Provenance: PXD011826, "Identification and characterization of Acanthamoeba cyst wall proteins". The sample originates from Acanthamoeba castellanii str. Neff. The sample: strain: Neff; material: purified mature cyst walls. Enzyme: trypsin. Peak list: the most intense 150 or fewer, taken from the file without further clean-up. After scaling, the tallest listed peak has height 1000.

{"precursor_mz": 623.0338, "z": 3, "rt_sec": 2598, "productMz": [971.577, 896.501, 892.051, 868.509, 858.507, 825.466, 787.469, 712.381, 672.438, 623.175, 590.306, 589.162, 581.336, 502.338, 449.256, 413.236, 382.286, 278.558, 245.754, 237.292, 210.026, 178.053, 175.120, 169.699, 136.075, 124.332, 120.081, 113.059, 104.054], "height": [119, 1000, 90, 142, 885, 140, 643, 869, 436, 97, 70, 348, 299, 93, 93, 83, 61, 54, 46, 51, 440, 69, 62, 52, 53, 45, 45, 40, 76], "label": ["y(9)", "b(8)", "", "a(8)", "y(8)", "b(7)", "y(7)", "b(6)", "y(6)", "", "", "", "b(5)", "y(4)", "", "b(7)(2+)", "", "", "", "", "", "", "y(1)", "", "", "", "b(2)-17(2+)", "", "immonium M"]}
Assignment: RVEPVMLAIADGLTLLR, probability 99%
Elemental formula: C83H147N23O23S; Calculated mass: 1866.0761 Da; Error: +1.9 ppm; Bonds covered: 9 of 16; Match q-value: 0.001; Protein match: CatecholO-methyltransferase domain containing protein 1, putative (ACA1_278110, L8H6V4); Location: 213-229; Observed mass: 1866.080 Da; Order not fixed by the main ion series: R1-V5, G12-L13, T14-L16